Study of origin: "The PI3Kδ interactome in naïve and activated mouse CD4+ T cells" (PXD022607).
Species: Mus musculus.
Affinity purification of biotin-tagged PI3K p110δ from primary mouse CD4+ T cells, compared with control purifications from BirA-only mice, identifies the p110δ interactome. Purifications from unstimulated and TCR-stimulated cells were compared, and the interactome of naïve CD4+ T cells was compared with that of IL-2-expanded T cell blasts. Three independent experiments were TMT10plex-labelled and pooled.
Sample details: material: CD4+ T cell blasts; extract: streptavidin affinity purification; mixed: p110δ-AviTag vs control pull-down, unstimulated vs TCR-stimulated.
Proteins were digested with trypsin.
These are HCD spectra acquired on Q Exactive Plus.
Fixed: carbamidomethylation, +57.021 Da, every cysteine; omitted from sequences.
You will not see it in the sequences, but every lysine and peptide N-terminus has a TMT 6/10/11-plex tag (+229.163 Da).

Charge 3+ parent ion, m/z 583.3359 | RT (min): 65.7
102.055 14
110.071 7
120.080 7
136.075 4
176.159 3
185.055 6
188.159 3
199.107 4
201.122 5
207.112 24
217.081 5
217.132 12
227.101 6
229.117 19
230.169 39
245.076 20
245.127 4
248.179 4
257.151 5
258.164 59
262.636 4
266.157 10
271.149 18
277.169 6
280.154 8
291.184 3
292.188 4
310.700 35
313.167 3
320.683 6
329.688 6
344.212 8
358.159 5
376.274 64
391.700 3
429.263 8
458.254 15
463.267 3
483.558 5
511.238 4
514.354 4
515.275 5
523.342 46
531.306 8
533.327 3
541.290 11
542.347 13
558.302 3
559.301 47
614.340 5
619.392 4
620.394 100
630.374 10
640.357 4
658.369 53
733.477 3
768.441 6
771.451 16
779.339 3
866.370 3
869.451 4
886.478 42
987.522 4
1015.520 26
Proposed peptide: NNTVIDELPFK, firm, 99%
Mods: only the fixed ones; Formula: C74[13C]8H132N16[15N]2O23; Precursor error: -3.6 ppm; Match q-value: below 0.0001; Protein match: GRB2-associated-binding protein 2 (Gab2, Q9Z1S8); Position in protein: 521-531; Taxon: Mus musculus; Measured neutral mass: 1746.986 Da
Fragment ions: 102.055 is imm(E); 120.080 is imm(F); 201.122 is int TV; 217.081 is int DE-CO; 217.132 is int PF-CO; 229.117 is int ID; 230.169 is intact tag; 245.076 is int DE; 245.127 is int PF; 310.700 is y(3)²⁺; 344.212 is b(1); 358.159 is int IDE; 376.274 is y(1); 458.254 is b(2); 523.342 is y(2); 531.306 is a(3); 541.290 is b(3)-H2O; 559.301 is b(3); 620.394 is y(3); 630.374 is a(4); 640.357 is b(4)-H2O; 658.369 is b(4); 733.477 is y(4); 771.451 is b(5); 869.451 is b(6)-NH3; 886.478 is b(6); 987.522 is a(7); 1015.520 is b(7)